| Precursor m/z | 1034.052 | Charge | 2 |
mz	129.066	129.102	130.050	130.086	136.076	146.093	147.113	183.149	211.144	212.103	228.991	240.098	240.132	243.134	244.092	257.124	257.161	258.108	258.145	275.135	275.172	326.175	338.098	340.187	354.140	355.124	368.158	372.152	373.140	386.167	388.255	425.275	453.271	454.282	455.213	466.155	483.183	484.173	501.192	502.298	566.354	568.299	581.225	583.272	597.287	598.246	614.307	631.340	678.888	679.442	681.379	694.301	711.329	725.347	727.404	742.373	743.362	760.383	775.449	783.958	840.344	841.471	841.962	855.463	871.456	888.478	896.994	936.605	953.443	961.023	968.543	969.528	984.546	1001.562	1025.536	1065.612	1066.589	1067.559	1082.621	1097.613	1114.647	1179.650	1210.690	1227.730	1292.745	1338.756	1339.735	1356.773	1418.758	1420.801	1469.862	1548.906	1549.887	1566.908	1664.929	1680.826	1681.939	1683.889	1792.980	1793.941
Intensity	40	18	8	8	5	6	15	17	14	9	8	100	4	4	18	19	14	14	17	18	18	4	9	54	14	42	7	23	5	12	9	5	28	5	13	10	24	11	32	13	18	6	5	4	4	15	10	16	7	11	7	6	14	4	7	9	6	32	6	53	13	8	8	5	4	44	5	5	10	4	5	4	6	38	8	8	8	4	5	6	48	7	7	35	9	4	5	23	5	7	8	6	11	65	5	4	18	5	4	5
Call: [+42.0106]-SQQDPLEILLKEENLQK 99%
Modifications: acetylation on the N-terminus
Matched intensity: 74%
Bonds covered: 16 of 16
Neutral mass: 2066.089 Da
Order not fixed by the main ion series: none
Fragment ions:
- y1-H2O, 129.102
- b1, 130.050
- y1-NH3, 130.086
- y1, 147.113
- int. PL-CO, 183.149
- int. PL, 211.144
- b2-H2O, 240.098
- int. LE, 243.134
- int. QD, 244.092
- int. QQ, 257.124
- y2-H2O, 257.161
- b2, 258.108
- y2-NH3, 258.145
- y2, 275.172
- int. PLE, 340.187
- b3-H2O, 368.158
- int. QQD, 372.152
- b3, 386.167
- y3, 388.255
- int. PLEI, 453.271
- int. DPLE, 455.213
- b4-H2O, 483.183
- b4, 501.192
- y4, 502.298
- int. PLEIL, 566.354
- b5-NH3, 581.225
- b5, 598.246
- y5, 631.340
- y11++, 678.888
- int. PLEILL, 679.442
- b6-NH3, 694.301
- b6, 711.329
- y6-H2O, 742.373
- y6-NH3, 743.362
- y6, 760.383
- y13-NH3++, 775.449
- y13++, 783.958
- y14++, 841.471
- y7-NH3, 871.456
- y7, 888.478
- y15-NH3++, 896.994
- y16-NH3++, 961.023
- y16++, 969.528
- y8, 1001.562
- precursor-NH3++, 1025.536
- y9-NH3, 1097.613
- y9, 1114.647
- y10, 1227.730
- y11-H2O, 1338.756
- y11-NH3, 1339.735
- y11, 1356.773
- b12-H2O, 1418.758
- y12, 1469.862
- y13-H2O, 1548.906
- y13-NH3, 1549.887
- y13, 1566.908
- y14, 1681.939
- y15-NH3, 1792.980

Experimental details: Sample conditions: organism: Metallosphaera javensis and Candidatus Micrarchaeota ARM-1; material: whole cells; treatment: co-culture with symbiont ARM-1. Digestion: trypsin. Fragmentation by HCD; spectra measured on Orbitrap Exploris 480.